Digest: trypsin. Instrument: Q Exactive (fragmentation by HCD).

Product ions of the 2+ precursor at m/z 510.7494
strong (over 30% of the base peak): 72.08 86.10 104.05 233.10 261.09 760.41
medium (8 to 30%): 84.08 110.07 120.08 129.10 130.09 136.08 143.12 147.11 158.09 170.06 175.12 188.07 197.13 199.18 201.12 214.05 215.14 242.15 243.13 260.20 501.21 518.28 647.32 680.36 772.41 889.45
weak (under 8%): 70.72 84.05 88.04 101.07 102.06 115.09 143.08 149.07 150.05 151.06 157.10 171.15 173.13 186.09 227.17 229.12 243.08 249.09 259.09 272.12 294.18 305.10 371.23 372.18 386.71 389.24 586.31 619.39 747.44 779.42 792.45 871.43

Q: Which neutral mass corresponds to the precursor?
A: 1019.484 Da; that is (m/z − 1.00728) times 2.

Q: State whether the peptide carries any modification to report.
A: No, none.

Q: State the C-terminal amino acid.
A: Lysine, i.e. K.

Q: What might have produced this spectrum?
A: MELEEELK
Conf.: 0.90
Lower-ranked matches: MEIEEELK, 0.10
Leucine and isoleucine cannot be told apart here.

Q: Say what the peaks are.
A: immonium E-H2O = 84.05; immonium K-NH3 = 84.08; immonium L/I = 86.10; immonium E = 102.06; immonium M = 104.05; y1-H2O = 129.10; y1-NH3 = 130.09; y1 = 147.11; int. EL-CO = 215.14; a2 = 233.10; b2-H2O = 243.08; int. EL = 243.13; int. EE = 259.09; y2 = 260.20; b2 = 261.09; y3-H2O = 371.23; int. ELE = 372.18; y3 = 389.24; y4 = 518.28; y5 = 647.32; y6 = 760.41; y7-H2O = 871.43; y7 = 889.45

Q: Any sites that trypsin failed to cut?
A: Missed sites: 0.

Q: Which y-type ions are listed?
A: y1, y2, y3, y4, y5, y6 and y7.

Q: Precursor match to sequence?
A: Using the theoretical m/z of 510.7495, one obtains an error of -0.3 ppm.

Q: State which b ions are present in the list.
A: b2.